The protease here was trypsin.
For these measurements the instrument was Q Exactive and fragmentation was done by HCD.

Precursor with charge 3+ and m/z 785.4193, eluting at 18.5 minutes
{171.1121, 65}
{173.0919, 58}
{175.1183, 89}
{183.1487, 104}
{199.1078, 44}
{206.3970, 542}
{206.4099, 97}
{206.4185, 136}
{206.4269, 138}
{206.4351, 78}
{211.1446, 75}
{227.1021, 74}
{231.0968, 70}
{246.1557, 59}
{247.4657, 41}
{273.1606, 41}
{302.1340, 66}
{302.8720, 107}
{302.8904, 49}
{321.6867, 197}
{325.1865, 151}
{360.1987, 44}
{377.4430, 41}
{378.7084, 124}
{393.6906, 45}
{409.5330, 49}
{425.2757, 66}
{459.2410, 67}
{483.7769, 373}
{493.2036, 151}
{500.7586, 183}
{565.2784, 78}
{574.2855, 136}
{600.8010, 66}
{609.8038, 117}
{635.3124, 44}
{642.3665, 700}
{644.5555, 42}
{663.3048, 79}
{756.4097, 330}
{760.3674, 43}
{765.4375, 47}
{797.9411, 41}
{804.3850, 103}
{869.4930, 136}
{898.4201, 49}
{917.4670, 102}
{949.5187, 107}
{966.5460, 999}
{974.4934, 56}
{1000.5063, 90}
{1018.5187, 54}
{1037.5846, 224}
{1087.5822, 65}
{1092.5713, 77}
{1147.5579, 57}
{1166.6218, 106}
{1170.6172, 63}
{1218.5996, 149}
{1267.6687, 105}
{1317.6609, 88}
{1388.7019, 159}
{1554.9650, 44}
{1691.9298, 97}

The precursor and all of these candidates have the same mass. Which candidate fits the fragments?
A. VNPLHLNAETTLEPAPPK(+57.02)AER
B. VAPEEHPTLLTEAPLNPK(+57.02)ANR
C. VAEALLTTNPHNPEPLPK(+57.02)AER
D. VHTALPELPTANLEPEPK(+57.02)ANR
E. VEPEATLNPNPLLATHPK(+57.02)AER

Answer B: VAPEEHPTLLTEAPLNPK(+57.02)ANR. Tally of matched b and y ions: 1 for A, 23 for B, 3 for C, 5 for D and 1 for E.

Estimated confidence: probable
Fragment annotation:
ion	m/z
y1	175.12
y3	360.20
y4²⁺	273.16
y5	642.37
y5²⁺	321.69
y6	756.41
y6²⁺	378.71
y7	869.49
y8	966.55
y8²⁺	483.78
y9	1037.58
y10	1166.62
y11	1267.67
y14²⁺	797.94
y15	1691.93
y19²⁺	1092.57
b2	171.11
b6	663.30
b7	760.37
b9	974.49
b10	1087.58
b12	1317.66
b13	1388.70
y8-NH3	949.52
b11-H2O	1170.62
a6	635.31
internal PL-CO	183.15
internal PT	199.11
internal PL	211.14
internal PE	227.10
internal TE	231.10
internal TEA	302.13
internal PLN	325.19
internal PTLL	425.28
internal PEEH	493.20